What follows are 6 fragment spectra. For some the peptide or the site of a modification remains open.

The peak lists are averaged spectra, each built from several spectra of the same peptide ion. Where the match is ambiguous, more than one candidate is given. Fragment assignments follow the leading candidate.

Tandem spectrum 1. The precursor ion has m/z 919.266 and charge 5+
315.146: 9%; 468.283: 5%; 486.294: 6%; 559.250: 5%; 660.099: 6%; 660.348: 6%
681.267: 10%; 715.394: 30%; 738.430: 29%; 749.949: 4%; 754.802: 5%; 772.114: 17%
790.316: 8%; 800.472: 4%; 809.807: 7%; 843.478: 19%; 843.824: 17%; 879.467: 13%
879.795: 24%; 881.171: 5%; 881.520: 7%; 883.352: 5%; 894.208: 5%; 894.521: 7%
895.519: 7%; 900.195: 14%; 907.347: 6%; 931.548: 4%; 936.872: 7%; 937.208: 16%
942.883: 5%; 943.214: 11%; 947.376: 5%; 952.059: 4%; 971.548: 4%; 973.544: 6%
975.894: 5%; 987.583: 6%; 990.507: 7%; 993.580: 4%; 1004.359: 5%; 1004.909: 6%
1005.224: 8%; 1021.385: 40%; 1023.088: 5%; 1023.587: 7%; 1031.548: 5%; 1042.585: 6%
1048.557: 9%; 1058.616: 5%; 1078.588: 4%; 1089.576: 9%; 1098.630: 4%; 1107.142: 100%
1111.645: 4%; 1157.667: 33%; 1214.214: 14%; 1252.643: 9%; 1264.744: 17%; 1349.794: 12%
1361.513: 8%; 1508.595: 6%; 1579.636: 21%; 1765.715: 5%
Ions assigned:
ion	m/z
internal PQDFA	559.250
b12²⁺	681.267
y7	715.394
y21³⁺	738.430
b13²⁺	754.802
y22³⁺	772.114
b14²⁺	790.316
y23³⁺	809.807
b15²⁺	883.352
y16²⁺	895.519
y26³⁺	900.195
b8	907.347
y27³⁺	943.214
y17²⁺	952.059
y9	971.548
y18²⁺	987.583
b9-NH3	1004.359
y28³⁺	1005.224
b9	1021.385
y19²⁺	1023.088
y19²⁺+i	1023.587
y10	1042.585
y20²⁺	1058.616
y21-NH3²⁺	1098.630
y21²⁺	1107.142
y22²⁺	1157.667
y23²⁺	1214.214
y24²⁺	1264.744
y26²⁺	1349.794
b12	1361.513
b13	1508.595
b14	1579.636
b15	1765.715
Assignment: MDMHSGTFNPQDFAWQ(deam)GLTLTPAAAIHIRELVAKQPGMVGVR (confidence 98%)
Formula: C204H319N57O58S3
Species: Escherichia coli
Stretches of unproven order: M1-F8, P10-D12, G17-L18, H27-V32, K34-Q35, P36-R42

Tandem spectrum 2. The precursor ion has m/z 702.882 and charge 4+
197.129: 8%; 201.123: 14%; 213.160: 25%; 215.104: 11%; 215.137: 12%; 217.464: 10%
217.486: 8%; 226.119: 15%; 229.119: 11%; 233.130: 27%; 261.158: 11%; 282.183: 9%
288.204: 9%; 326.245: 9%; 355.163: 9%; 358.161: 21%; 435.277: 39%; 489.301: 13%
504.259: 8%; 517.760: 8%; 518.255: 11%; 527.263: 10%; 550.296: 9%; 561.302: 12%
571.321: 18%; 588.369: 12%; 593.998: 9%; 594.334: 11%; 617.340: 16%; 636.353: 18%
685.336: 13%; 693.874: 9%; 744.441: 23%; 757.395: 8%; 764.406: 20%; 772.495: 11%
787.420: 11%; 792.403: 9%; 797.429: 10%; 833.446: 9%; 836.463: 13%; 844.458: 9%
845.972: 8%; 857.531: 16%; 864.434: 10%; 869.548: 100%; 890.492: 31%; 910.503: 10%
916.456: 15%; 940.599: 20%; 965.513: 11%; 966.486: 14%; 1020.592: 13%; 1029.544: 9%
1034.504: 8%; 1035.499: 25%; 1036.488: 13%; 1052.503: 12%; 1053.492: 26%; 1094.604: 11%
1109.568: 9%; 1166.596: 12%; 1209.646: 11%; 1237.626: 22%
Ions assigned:
ion	m/z
y2	261.158
internal PQE	355.163
internal AILH	435.277
y5	561.302
y16³⁺	593.998
y16³⁺+i	594.334
b7	787.420
b14-H2O²⁺	792.403
y7	797.429
y15-NH3²⁺	833.446
y16²⁺	890.492
y8	910.503
b8	916.456
b9	1029.544
b10-NH3	1109.568
b11-NH3	1237.626
Assignment: M(ox)KQIGNVELPQEAFLAILHVGKDNK (confidence 90%)
Formula: C125H206N34O37S
Species: Escherichia coli
Stretches of unproven order: M1-V7, P10-I17, H19-V20, G21-D23, N24-K25

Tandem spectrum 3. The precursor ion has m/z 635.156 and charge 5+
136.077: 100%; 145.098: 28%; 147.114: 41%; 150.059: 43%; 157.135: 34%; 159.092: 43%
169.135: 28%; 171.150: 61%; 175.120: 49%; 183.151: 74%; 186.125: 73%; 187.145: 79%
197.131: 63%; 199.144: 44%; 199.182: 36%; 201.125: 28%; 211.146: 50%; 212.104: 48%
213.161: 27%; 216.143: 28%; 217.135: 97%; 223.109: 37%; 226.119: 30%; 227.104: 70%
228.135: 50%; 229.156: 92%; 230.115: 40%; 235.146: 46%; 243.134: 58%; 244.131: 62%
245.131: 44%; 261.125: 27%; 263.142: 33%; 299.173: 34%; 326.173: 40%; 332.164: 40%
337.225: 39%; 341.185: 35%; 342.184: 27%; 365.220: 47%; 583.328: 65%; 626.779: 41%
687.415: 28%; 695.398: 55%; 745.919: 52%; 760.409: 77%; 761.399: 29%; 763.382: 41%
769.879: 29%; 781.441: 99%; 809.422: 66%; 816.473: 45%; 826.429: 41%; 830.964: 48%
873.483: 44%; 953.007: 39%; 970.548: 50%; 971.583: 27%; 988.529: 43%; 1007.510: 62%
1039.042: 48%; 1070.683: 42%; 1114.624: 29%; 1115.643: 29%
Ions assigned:
ion	m/z
y1	175.120
b2	228.135
b3	299.173
y12²⁺	695.398
y13²⁺	745.919
y14²⁺	781.441
y15²⁺	830.964
y24³⁺	873.483
y17²⁺	953.007
y18²⁺	988.529
y19²⁺	1039.042
Assignment: LNALAAITLTLTADEVATALAQHAEQRPLR (confidence 90%)
Formula: C138H235N41O44
Species: Escherichia coli
Stretches of unproven order: L1-N2, L4-A6, I7-L11, D14-E15, A19-L29

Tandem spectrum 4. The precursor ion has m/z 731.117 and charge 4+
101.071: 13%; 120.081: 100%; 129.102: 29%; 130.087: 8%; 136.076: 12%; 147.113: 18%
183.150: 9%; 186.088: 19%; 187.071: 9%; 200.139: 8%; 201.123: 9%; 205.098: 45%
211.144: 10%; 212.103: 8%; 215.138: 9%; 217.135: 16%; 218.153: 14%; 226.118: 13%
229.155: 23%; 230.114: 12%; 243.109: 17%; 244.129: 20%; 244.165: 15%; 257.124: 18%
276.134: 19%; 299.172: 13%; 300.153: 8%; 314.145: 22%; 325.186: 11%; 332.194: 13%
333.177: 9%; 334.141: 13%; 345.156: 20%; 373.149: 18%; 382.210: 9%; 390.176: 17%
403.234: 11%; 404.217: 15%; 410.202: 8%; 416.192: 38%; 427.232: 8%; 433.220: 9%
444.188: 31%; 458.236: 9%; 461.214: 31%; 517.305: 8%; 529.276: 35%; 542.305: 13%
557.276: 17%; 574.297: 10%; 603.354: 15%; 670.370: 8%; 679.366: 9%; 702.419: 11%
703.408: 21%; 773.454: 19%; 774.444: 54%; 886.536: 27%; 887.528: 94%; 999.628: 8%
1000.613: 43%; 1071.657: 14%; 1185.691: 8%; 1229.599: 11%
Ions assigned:
ion	m/z
immonium Q	101.071
immonium F	120.081
y1-H2O	129.102
y1-NH3	130.087
y1	147.113
a2	200.139
y13-H2O²⁺	670.370
y13²⁺	679.366
y12	1229.599
Assignment: LNQMVNFLQSQFNKPSAEEQDAAALK (confidence 60%)

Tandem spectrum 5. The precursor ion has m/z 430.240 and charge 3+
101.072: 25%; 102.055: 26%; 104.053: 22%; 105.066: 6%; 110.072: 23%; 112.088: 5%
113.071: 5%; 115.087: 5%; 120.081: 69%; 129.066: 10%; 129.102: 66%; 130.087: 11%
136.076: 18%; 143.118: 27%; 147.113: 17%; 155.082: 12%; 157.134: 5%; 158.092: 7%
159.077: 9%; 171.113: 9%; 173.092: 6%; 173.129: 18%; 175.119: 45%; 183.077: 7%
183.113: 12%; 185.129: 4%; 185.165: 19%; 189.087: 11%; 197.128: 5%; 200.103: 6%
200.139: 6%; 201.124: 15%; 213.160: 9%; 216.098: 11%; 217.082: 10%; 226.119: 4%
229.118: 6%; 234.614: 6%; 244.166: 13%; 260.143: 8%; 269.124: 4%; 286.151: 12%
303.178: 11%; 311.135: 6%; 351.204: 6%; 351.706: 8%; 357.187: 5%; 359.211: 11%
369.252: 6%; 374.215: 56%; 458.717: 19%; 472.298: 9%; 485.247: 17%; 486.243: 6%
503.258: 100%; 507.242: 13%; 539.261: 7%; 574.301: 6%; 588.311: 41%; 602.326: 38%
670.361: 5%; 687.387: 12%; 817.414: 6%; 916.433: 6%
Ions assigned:
ion	m/z
immonium Q	101.072
immonium E	102.055
immonium M	104.053
immonium R-NH3	112.088
y1-NH3	158.092
y1	175.119
b2	260.143
y2-NH3	286.151
y2	303.178
y3-NH3	357.187
b3	359.211
y3	374.215
b4	472.298
y4-H2O	485.247
y4-H2O+i	486.243
y4	503.258
y5	602.326
b6-NH3	670.361
b6	687.387
y7	817.414
Assignment: MKVISQVEAQR (confidence 99%)
Formula: C54H97N17O17S
Species: Escherichia coli
Stretches of unproven order: M1-K2, S5-Q6

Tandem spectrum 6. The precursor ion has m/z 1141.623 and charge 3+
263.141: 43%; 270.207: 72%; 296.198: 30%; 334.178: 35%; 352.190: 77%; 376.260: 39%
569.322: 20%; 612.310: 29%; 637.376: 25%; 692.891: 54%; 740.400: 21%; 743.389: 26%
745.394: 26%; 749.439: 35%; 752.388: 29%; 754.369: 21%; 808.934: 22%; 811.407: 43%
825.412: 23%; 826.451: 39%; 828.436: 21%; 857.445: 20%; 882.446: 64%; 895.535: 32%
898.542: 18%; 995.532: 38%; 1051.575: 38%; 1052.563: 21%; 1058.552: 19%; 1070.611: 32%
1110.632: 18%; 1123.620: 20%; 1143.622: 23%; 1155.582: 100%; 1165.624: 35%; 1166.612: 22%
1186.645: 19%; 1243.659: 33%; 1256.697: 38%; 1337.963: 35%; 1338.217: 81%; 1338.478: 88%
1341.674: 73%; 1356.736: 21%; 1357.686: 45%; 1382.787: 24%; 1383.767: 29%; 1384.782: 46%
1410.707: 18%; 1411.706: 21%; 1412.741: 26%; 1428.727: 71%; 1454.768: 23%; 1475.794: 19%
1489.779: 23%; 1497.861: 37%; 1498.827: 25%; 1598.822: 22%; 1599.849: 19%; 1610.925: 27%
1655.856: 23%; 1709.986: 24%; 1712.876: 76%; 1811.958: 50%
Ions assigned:
ion	m/z
b3-H2O	296.198
y6	612.310
b13²⁺	692.891
b14-H2O²⁺	740.400
b14²⁺	749.439
y8	811.407
y18²⁺	857.445
y9	882.446
y10	995.532
b10	1070.611
y12	1243.659
b12	1256.697
y13-NH3	1341.674
b13	1384.782
y14-H2O	1411.706
y14-NH3	1412.741
y30-H2O²⁺	1489.779
b14	1497.861
y30²⁺	1498.827
y16	1599.849
b15	1610.925
b16	1709.986
Assignment: LTVLDSLSKIADQLIVGGGIAN(deam)TFIAAQGHDVGK (confidence 90%)
Formula: C152H252N40O49
Species: Escherichia coli
Stretches of unproven order: L1-L4, D5-I10, A11-D12, G19-N22, T23-F24, A27-Q28, G29-K34

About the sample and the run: Sample from Escherichia coli. Precursors were fragmented using HCD.